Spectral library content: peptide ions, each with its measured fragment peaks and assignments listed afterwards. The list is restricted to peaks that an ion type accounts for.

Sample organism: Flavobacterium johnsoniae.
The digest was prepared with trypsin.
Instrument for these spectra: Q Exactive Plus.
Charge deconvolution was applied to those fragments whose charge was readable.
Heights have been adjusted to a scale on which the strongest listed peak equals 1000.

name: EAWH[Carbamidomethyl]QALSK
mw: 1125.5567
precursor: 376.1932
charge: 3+
mz_array: [84.045, 84.081, 86.097, 101.071, 102.055, 129.102, 130.086, 147.113, 159.092, 173.092, 183.076, 216.134, 234.145, 347.229, 418.264, 507.264, 509.222, 529.302, 546.323, 563.235, 580.262, 691.292, 740.404, 909.458, 926.484, 997.519]
intensity_array: [489, 511, 505, 141, 129, 602, 303, 497, 684, 136, 253, 154, 573, 207, 88, 75, 104, 154, 79, 250, 217, 175, 1000, 670, 607, 76]
label: ["E-H2O immonium", "K-NH3 immonium", "L/I immonium", "Q immonium", "a(1)", "y(1)-H2O", "y(1)-NH3", "y(1)", "W immonium", "a(2)", "b(2)-H2O", "y(2)-H2O", "y(2)", "y(3)", "y(4)", "internal-H[Carbamidomethyl]QAL", "internal-WH[Carbamidomethyl]Q", "y(5)-NH3", "y(5)", "b(4)-H2O", "internal-AWH[Carbamidomethyl]Q", "b(5)-H2O", "y(6)", "y(7)-NH3", "y(7)", "y(8)"]
Conf.: fairly high, 90%